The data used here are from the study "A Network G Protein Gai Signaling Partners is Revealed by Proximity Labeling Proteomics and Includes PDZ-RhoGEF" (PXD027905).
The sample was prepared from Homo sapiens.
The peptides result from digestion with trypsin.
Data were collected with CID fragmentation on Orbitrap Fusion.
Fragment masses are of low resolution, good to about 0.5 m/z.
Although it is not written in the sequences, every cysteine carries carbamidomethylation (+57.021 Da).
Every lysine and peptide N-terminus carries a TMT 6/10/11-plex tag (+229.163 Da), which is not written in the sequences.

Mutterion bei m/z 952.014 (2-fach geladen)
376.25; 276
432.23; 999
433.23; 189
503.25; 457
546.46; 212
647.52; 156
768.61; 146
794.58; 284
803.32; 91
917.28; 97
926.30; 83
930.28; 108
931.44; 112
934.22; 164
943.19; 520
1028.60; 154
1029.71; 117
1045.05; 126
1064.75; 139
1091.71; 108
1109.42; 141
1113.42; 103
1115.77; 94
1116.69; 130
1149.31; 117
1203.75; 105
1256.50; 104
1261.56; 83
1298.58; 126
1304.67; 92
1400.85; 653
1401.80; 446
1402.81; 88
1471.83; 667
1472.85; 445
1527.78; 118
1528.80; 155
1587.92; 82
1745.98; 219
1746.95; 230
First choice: SDAPTSSSFFTGLK (prob. 99%)
Theoretical neutral mass: 1902.0140 Da | Backbone bonds with an ion: 8 of 13 | Source protein: SH3 domain-binding protein 4 (SH3BP4, Q9P0V3) | Location: 257-270 | Species: Homo sapiens | Observed mass: 1902.013 Da
Assignments:
ion	m/z
y1 +K	376.25
y3 +GL	546.46
y4 +T	647.52
y5 +F	794.58
y7 +SF	1028.60
y8 +S	1115.77
y11 +PTS	1400.85
y12 +A	1471.83
b2 +SD	432.23
b3 +A	503.25
b9	1109.42
b10 +F	1256.50
b13 +TGL	1527.78
parent-H2O²⁺	943.19
b2 isotope	433.23
y7 isotope	1029.71
y11 isotope	1401.80
y12 isotope	1472.85